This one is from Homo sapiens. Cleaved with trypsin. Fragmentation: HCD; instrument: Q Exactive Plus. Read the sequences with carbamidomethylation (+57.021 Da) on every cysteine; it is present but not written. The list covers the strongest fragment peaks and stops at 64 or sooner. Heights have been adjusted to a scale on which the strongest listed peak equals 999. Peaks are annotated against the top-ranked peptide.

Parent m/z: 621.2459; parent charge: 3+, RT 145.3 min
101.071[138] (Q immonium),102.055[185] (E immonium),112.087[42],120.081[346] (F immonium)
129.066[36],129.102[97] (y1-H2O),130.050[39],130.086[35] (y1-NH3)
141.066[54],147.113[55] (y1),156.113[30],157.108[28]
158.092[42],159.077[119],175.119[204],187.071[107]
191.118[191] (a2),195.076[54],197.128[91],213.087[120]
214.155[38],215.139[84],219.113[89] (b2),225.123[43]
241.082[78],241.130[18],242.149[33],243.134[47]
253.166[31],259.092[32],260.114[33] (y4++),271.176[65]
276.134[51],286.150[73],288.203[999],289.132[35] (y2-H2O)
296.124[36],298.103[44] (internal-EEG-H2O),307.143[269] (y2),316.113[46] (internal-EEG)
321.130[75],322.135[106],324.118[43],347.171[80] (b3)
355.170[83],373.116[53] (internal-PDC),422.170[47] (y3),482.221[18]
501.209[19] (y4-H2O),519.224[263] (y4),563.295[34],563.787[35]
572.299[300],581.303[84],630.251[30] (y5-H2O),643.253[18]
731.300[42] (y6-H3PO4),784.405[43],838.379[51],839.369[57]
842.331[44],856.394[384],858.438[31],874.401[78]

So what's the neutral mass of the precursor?
1860.716 Da = 3 × (m/z − 1.00728).

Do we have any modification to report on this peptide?
Yes, this peptide has phosphorylation on T10.

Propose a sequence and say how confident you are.
AFQLEEGEET[+79.9663]EPDCK
Probability correct: 99%

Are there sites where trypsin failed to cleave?
Count: 0.

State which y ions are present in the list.
y1, y2, y3 and y4.

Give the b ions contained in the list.
b2 and b3.

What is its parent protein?
Coilin (COIL, P38432), residues 113 to 127.